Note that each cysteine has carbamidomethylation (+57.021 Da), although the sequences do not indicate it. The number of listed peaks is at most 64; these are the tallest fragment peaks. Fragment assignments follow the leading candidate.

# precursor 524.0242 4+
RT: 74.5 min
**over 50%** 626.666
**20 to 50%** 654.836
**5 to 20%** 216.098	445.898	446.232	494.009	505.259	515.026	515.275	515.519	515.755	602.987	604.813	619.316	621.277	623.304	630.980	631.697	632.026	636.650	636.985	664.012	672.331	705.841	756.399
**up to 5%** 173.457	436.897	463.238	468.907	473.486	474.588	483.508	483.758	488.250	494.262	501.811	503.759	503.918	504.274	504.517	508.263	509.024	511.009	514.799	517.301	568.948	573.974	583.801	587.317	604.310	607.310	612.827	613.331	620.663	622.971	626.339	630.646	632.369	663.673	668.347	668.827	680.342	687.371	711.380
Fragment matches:
- 583.80: y9++
- 619.32: y10++
- 654.84: y11++
- 436.90: y11+++
- 711.38: y12++
- 474.59: y12+++
- 573.97: y15+++
- 602.99: y16+++
- 626.67: y17+++
- 216.10: b2+
- 672.33: b7+
Assignment: SQASGQLLAAESRYEAQRK (prob. 90%)
Modifications: none; Formula: C87H145N29O31; Mass error: +0.7 ppm; Share of listed intensity explained: 40%; Organism: Mus musculus; Precursor neutral mass: 2092.068 Da

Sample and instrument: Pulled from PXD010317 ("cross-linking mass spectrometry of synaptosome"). The sample was sourced from Mus musculus. Recorded for this sample: run type: fraction series; strain: C57BL/6; material: hippocampus; extract: synaptosome fraction; treatment: DSSO cross-linking; fraction: SCX fraction 18. enzyme=trypsin. Instrument: LTQ Orbitrap Elite; fragmentation: CID.